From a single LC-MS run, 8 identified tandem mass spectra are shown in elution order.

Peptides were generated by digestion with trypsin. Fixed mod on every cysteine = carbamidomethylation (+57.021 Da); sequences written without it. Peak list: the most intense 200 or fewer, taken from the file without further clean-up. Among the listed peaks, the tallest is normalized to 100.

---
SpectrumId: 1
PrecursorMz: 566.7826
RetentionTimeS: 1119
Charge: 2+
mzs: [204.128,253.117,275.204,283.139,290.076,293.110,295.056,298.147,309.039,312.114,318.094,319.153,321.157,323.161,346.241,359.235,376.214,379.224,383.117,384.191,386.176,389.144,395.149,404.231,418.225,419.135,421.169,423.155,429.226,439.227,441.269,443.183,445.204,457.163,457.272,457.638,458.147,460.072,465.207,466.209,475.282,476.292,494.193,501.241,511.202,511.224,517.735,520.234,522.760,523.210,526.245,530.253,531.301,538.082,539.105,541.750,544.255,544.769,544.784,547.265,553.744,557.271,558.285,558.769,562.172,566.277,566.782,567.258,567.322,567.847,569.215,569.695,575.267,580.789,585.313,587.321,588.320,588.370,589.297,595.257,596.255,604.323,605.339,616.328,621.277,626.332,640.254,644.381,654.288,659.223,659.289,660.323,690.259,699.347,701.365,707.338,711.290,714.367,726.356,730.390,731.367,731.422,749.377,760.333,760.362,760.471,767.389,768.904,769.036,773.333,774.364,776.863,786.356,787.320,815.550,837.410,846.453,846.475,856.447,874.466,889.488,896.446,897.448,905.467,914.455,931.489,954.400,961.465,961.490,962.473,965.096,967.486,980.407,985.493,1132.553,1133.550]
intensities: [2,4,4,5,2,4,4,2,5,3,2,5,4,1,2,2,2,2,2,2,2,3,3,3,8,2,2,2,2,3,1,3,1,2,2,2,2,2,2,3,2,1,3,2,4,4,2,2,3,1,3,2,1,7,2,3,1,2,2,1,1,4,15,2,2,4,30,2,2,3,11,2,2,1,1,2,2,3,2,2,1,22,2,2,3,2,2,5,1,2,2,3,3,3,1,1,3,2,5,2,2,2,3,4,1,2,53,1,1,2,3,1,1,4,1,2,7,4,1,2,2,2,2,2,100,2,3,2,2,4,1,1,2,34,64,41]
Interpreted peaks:
275.204: y2 +KK
346.241: y3 +A
475.282: y4 +E
604.323: y5 +E
767.389: y6 +Y
914.455: y7 +F
985.493: y8 +A
787.320: b6
457.272: y4-H2O
749.377: y6-H2O
896.446: y7-H2O
967.486: y8-H2O
511.224: b4-H2O
566.782: p++
1132.553: p
293.110: int(YE)
569.215: int(FYEE)
897.448: y7-H2O 13C
1133.550: p 13C
Top hit: FAFYEEAKK
Est. probability: 0.99
Elemental formula: C55H77N11O15; Monoisotopic mass: 1131.5601 Da; Precursor error: -8.3 ppm

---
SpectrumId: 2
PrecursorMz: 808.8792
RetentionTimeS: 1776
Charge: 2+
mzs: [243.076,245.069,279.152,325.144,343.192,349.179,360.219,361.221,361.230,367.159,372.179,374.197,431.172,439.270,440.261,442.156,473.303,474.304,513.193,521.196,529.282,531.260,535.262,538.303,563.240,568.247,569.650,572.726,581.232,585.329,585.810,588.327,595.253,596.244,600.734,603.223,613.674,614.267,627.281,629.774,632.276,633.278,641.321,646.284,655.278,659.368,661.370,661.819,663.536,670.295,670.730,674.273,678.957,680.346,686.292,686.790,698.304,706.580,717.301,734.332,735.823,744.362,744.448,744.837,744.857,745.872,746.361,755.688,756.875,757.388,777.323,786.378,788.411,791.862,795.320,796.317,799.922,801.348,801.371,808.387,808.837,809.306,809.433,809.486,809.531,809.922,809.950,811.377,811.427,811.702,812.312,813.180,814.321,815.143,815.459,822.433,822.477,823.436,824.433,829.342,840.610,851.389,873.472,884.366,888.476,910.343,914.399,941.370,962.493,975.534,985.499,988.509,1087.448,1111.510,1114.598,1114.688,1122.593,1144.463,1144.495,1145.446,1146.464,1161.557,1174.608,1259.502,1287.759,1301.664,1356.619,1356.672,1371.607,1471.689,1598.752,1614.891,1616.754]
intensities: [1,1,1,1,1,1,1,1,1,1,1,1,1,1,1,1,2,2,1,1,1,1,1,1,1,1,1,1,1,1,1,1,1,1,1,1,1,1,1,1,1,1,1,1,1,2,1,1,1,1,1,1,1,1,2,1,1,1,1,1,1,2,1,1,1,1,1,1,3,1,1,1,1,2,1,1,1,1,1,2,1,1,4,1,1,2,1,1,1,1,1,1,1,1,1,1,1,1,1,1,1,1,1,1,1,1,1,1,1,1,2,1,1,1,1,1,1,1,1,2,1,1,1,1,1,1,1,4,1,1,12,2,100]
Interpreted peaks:
360.219: y3 +NVK
473.303: y4 +L
588.327: y5 +D
659.368: y6 +A
822.433: y7 +Y
985.499: y8 +Y
585.810: y10++ +GK
1356.672: y12 +GE
744.362: y13++ +M
632.276: b6
795.320: b7 +Y
1144.463: b10 +YAD
572.726: b10++
1371.607: b12 +LN
686.292: b12++
735.823: b13++ +V
343.192: y3-NH3
641.321: y11-H2O++
243.076: b2-H2O
614.267: b6-H2O
777.323: b7-H2O
941.370: b8-NH3
1616.754: p
633.278: b6 13C
686.790: b12++ 13C
744.857: y13++ 13C
823.436: y7 13C
824.433: y7 13C2
Top hit: EMGEGKYYADLNVK
Est. probability: 0.90
Elemental formula: C71H109N17O24S; Monoisotopic mass: 1615.7552 Da; Precursor error: -7.0 ppm

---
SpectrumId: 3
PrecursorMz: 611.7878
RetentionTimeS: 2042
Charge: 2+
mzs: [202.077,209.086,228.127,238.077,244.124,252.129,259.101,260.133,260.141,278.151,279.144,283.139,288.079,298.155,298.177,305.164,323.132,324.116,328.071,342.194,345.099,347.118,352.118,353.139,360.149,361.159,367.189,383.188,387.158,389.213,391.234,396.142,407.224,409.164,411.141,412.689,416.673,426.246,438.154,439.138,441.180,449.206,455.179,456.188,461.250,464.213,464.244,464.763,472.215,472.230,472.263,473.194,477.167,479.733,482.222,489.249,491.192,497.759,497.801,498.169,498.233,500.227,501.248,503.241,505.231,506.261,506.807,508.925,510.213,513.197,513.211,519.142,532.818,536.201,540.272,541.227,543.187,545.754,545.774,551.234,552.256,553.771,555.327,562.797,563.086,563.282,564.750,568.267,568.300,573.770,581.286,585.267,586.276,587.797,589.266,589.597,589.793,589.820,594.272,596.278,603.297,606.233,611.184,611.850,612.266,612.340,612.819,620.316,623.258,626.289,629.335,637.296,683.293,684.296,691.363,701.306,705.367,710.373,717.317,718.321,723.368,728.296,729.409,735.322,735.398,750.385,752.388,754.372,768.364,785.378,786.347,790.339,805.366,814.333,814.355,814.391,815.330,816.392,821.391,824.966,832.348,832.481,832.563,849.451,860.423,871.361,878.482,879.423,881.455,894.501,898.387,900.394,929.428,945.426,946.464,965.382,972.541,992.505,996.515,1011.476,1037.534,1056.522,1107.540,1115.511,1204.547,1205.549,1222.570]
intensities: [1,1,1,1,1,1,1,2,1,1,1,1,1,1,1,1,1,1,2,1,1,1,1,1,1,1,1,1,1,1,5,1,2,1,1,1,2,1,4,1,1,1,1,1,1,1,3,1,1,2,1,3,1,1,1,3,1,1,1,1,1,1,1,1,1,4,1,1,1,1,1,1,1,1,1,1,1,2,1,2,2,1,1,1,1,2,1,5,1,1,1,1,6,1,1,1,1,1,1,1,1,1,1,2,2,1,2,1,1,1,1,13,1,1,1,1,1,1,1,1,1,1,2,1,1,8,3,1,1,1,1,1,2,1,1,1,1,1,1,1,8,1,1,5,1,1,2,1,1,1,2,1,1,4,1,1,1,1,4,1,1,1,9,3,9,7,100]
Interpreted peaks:
278.151: y2 +MK
391.234: y3 +I
506.261: y4 +D
637.296: y5 +M
750.385: y6 +I
878.482: y7 +K
1107.540: y9 +ND
345.099: b3 +DND
473.194: b4 +K
586.276: b5 +I
717.317: b6 +M
832.348: b7 +D
416.673: b7++
945.426: b8 +I
260.141: y2-H2O
545.774: y9-NH3++
328.071: b3-NH3
455.179: b4-H2O
568.267: b5-H2O
814.333: b7-H2O
464.213: b8-H2O++
202.077: a2
1222.570: p
491.192: int(MDIM)
718.321: b6 13C
815.330: b7-H2O 13C
Top hit: DNDKIMDIMK
Est. probability: 0.99
Elemental formula: C50H87N13O18S2; Monoisotopic mass: 1221.5733 Da; Precursor error: -10.1 ppm

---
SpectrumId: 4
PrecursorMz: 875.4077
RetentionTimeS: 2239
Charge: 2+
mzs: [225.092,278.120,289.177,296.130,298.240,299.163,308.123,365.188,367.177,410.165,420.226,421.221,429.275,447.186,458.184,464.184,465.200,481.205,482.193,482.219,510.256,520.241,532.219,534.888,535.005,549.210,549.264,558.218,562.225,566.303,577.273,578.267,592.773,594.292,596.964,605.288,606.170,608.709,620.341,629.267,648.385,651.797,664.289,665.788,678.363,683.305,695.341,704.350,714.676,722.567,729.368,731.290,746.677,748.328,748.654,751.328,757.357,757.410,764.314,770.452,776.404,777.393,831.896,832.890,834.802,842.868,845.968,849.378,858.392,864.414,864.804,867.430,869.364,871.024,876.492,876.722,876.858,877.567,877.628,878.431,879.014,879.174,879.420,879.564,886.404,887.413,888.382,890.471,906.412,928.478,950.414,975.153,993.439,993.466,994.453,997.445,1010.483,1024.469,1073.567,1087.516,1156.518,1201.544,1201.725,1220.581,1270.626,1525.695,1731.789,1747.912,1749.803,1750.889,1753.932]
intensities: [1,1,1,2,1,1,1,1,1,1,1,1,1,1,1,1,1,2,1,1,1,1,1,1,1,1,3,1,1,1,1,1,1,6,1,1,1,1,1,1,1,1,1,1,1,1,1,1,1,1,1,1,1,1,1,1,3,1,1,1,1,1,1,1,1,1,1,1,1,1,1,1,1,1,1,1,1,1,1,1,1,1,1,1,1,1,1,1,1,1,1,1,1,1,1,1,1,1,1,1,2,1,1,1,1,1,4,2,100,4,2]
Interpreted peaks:
420.226: y4
549.264: y5 +E
664.289: y6 +D
751.328: y7 +S
864.414: y8 +L
993.439: y9 +E
1156.518: y10 +Y
1525.695: y14
831.896: y15++ +H
225.092: b2 +SH
296.130: b3 +A
367.177: b4 +A
481.205: b5 +N
594.292: b6 +I
757.357: b7 +Y
886.404: b8 +E
1201.544: b11 +LSD
665.788: b12++ +E
683.305: y12-H2O++
278.120: b3-H2O
464.184: b5-NH3
577.273: b6-NH3
869.364: b8-NH3
566.303: a6
1749.803: p
887.413: b8 13C
Top hit: SHAANIYELSDEMAAK
Est. probability: 0.90
Elemental formula: C74H116N20O27S; Monoisotopic mass: 1748.8039 Da; Precursor error: -1.8 ppm

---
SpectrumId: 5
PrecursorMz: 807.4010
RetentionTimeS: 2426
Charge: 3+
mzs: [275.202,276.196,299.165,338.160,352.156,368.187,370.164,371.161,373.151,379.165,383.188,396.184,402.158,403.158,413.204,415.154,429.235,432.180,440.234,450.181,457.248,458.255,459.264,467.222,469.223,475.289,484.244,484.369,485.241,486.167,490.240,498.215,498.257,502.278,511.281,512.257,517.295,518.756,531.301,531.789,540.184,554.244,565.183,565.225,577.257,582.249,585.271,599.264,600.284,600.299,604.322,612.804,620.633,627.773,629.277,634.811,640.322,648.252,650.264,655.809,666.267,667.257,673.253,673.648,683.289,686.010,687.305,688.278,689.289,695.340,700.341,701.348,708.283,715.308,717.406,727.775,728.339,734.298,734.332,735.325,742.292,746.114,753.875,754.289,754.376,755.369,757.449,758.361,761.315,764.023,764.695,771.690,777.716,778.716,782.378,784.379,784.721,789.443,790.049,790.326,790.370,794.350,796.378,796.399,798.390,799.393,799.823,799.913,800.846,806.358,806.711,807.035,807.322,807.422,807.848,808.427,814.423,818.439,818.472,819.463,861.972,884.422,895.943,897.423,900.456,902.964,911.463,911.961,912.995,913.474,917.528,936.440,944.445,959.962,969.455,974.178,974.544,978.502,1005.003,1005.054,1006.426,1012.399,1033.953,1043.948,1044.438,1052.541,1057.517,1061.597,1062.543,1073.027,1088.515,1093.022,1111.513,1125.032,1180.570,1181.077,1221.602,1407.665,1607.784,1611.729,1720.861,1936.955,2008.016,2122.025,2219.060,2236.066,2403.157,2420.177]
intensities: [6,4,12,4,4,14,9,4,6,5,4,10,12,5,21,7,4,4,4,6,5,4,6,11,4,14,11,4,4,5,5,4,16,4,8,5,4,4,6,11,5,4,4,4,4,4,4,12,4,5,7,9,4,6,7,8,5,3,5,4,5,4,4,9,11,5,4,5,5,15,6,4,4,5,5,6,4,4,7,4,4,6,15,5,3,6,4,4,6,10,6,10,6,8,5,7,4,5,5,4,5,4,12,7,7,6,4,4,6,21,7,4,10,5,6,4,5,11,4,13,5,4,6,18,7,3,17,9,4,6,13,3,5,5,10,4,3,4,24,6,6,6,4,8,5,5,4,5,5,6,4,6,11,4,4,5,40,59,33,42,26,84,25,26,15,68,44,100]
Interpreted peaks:
275.202: y2 +KK
475.289: y4 +EA
604.322: y5 +E
717.406: y6 +L
818.472: y7 +T
917.528: y8 +V
459.264: y8++
974.544: y9 +G
1061.597: y10 +S
531.301: y10++
1221.602: y11 +C
1407.665: y13 +GE
753.875: y14++ +V
1607.784: y15 +T
1720.861: y16 +I
911.463: y17++ +T
1936.955: y18 +D
2008.016: y19 +A
2122.025: y20 +N
2236.066: y21 +N
299.165: b3 +ALN
413.204: b4 +N
484.244: b5 +A
599.264: b6 +D
695.340: y13-H2O++
902.964: y17-NH3++
959.962: y18-H2O++
2219.060: y21-NH3
396.184: b4-NH3
467.222: b5-NH3
582.249: b6-NH3
683.289: b7-NH3
796.378: b8-NH3
897.423: b9-NH3
1052.541: b11-H2O
2420.177: p
402.158: int(NADT)
415.154: int(NNAD)
403.158: int(NADT) 13C
754.376: y14++ 13C
911.961: y17++ 13C
Top hit: ALNNADTITVGECSGVTLEEAKK
Est. probability: 0.99
Elemental formula: C100H170N28O39S; Monoisotopic mass: 2419.1901 Da; Precursor error: -3.7 ppm

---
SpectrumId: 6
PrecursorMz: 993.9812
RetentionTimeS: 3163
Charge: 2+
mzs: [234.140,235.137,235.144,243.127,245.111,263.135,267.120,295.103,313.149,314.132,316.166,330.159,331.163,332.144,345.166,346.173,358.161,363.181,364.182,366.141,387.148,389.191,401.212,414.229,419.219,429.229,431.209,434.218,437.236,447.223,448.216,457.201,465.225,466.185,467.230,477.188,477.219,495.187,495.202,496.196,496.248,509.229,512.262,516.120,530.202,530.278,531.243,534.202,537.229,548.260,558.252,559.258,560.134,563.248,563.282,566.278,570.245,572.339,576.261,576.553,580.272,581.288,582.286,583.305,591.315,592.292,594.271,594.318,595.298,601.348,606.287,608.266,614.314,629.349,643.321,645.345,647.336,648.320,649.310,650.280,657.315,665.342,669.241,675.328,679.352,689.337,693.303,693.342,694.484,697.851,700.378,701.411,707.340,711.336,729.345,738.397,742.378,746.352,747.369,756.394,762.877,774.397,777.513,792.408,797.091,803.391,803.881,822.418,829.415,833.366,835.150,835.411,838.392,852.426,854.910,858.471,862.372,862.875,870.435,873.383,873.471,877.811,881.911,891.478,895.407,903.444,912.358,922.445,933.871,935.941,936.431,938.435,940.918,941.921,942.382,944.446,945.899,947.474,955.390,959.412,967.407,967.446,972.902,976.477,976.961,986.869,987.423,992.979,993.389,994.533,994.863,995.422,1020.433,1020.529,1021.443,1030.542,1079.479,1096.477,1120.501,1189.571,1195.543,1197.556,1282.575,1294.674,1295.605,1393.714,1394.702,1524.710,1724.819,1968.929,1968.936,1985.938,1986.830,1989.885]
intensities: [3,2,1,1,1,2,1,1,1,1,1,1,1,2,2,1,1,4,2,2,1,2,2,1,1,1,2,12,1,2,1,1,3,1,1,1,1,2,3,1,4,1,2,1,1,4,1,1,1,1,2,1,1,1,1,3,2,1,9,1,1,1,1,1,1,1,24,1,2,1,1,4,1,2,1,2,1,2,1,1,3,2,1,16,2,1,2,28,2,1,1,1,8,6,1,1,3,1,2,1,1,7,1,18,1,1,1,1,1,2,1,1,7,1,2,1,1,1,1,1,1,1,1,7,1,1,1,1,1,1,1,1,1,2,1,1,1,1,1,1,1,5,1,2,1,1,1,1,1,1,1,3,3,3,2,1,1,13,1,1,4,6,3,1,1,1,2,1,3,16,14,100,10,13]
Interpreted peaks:
234.140: y2 +SK
363.181: y3 +E
434.218: y4 +A
581.288: y5 +F
838.392: y7 +QE
967.446: y8 +E
1096.477: y9 +E
1195.543: y10 +V
1724.819: y15
944.446: y16++ +Y
263.135: b2 +VY
465.225: b4 +TT
594.271: b5 +E
693.342: b6 +V
792.408: b7 +V
891.478: b8 +V
1020.529: b9 +E
563.282: y5-H2O
693.303: y6-NH3
803.391: y14-H2O++
803.881: y14-NH3++
935.941: y16-NH3++
447.223: b4-H2O
576.261: b5-H2O
675.328: b6-H2O
774.397: b7-H2O
873.471: b8-H2O
437.236: a4
566.278: a5
665.342: a6
314.132: int(TTE-H2O)
332.144: int(TTE)
358.161: int(VEE)
387.148: int(EEQ)
429.229: int(TEVV)
431.209: int(TTEV)
235.144: y2 13C
364.182: y3 13C
Top hit: VYTTEVVVEEQEFAESK
Est. probability: 0.99
Elemental formula: C88H135N19O33; Monoisotopic mass: 1985.9470 Da; Precursor error: +0.4 ppm

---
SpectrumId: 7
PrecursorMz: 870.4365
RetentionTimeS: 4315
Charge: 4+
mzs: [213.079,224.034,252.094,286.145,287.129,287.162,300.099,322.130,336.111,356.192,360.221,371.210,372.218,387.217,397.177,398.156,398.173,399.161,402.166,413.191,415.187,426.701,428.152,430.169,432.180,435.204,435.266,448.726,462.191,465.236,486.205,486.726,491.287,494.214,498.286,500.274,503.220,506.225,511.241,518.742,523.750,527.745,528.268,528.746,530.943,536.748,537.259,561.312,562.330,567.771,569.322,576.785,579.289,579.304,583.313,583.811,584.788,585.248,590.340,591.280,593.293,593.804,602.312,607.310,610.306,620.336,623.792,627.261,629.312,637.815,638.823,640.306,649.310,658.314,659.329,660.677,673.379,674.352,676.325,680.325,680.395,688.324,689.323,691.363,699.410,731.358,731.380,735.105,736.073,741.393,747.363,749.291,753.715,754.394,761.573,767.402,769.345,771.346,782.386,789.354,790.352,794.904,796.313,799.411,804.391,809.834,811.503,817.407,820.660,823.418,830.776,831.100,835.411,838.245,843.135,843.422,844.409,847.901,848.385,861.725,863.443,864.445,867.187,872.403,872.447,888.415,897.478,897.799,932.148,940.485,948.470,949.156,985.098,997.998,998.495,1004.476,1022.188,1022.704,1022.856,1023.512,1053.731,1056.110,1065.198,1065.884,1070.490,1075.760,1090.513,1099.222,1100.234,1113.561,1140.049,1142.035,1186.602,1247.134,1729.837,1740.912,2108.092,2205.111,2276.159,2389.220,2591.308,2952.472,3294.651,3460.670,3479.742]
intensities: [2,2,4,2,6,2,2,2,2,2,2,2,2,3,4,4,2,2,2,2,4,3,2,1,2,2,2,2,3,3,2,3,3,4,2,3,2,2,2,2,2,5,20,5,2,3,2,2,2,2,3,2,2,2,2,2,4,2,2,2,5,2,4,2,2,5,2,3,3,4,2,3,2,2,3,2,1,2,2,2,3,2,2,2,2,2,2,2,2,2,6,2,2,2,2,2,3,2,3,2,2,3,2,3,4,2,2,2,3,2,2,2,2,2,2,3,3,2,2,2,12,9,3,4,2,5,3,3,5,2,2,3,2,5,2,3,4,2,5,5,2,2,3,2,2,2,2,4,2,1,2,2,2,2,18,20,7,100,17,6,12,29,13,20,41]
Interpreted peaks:
491.287: y4
620.336: y5 +E
767.402: y6 +F
448.726: y7++ +E
591.280: y10++ +GLD
997.998: y17++
2108.092: y18 +L
2205.111: y19 +P
2276.159: y20 +A
2389.220: y21 +L
830.776: y22+++ +T
2591.308: y23 +T
897.478: y24+++ +V
1022.188: y27+++ +ICT
287.129: b3 +GQT
415.187: b4 +Q
528.268: b5 +I
789.354: b7 +CT
888.415: b8 +V
1090.513: b10 +TT
602.312: y5-H2O
640.306: y11-NH3++
1186.602: y21-NH3++
397.177: b4-H2O
398.173: b4-NH3
511.241: b5-NH3
771.346: b7-H2O
998.495: y17++ 13C
Top hit: GQTQICTVTTLAPLTEAQRLDGLDEFETSKR
Est. probability: 0.90
Elemental formula: C147H244N42O53S; Monoisotopic mass: 3477.7410 Da; Precursor error: -6.9 ppm

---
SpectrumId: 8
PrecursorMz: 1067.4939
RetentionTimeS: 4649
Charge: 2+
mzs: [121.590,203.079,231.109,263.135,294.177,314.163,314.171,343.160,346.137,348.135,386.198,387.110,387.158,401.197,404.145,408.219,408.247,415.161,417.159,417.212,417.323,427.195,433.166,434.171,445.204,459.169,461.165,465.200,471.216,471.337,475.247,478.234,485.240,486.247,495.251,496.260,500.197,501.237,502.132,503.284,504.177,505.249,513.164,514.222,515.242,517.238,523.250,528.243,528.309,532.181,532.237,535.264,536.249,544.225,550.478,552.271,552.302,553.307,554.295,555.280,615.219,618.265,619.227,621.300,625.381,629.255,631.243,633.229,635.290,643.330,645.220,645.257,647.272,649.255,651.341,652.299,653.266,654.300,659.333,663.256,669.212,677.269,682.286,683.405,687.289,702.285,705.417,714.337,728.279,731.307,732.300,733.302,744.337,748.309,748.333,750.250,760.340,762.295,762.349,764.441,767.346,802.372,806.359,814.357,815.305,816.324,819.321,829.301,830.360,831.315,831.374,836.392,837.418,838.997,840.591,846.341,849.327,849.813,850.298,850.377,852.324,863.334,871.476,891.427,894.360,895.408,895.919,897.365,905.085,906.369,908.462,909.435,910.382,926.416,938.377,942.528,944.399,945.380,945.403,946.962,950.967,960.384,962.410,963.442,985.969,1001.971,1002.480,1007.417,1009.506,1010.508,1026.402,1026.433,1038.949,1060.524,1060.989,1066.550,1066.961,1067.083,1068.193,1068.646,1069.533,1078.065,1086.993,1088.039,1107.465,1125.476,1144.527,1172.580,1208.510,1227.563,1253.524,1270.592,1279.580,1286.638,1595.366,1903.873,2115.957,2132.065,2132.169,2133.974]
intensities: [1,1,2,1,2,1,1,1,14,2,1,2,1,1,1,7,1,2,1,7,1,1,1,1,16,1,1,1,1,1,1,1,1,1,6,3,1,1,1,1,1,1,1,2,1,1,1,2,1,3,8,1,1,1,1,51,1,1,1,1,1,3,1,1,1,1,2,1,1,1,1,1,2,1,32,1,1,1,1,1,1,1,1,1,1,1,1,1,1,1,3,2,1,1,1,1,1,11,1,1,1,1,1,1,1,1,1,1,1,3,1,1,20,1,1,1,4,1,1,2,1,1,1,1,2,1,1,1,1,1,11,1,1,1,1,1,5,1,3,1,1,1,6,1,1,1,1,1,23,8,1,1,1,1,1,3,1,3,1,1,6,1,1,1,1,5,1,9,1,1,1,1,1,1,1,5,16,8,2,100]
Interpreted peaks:
294.177: y2 +FK
408.219: y3 +N
495.251: y4 +S
552.271: y5 +G
651.341: y6 +V
837.418: y7 +W
908.462: y8 +A
1009.506: y9 +T
505.249: y9++
1172.580: y10 +Y
643.330: y11++ +L
1903.873: y17
1001.971: y18++ +V
346.137: b3 +MVD
445.204: b4 +V
532.237: b5 +S
647.272: b6 +D
762.295: b7 +D
849.327: b8 +S
962.410: b9 +L
1125.476: b10 +Y
478.234: y4-NH3
891.427: y8-NH3
836.392: y15-H2O++
427.195: b4-H2O
514.222: b5-H2O
629.255: b6-H2O
831.315: b8-H2O
944.399: b9-H2O
1107.465: b10-H2O
1208.510: b11-H2O
417.212: a4
2133.974: p
314.171: int(VDV)
417.159: int(DVSD)
945.403: b9-H2O 13C
1002.480: y18++ 13C
1010.508: y9 13C
Top hit: MVDVSDDSLYTAWVGSNFK
Est. probability: 0.99
Elemental formula: C95H140N22O32S; Monoisotopic mass: 2132.9725 Da; Precursor error: +0.4 ppm